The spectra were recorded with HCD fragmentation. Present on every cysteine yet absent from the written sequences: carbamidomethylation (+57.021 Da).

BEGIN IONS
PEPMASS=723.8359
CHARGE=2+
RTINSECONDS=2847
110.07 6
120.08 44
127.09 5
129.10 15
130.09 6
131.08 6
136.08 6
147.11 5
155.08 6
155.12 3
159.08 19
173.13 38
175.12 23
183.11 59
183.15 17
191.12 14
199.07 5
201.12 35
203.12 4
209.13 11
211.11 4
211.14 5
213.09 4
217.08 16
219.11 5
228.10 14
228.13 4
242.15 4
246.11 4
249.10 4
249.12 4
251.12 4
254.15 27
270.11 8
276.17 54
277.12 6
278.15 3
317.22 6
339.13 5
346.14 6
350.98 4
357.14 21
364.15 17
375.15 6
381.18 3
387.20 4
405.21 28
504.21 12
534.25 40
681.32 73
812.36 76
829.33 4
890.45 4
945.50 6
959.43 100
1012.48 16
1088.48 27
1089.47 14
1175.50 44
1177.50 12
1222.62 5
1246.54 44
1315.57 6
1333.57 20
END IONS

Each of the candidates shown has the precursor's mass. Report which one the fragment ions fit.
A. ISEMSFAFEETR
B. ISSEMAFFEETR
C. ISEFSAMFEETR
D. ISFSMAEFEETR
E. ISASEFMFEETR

Option E.

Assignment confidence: almost certain, 99%
Fragment annotation:
y1 +R 175.12
y2 +T 276.17
y3 +E 405.21
y4 +E 534.25
y5 +F 681.32
y6 +M 812.36
y7 +F 959.43
y8 +E 1088.48
y9 +S 1175.50
y10 +A 1246.54
y11 +S 1333.57
b2 +IS 201.12
y3-18 387.20
y11-18 1315.57
b2-18 183.11
b3-18 254.15
a2 173.13
int SA-28 131.08
int SA 159.08
int SE-18 199.07
int SE 217.08
int SAS-18 228.10
int SAS 246.11
int EF-28 249.12
int EF 277.12
int SEF-18 346.14
int SEF 364.15
int SASE 375.15
imm(F) 120.08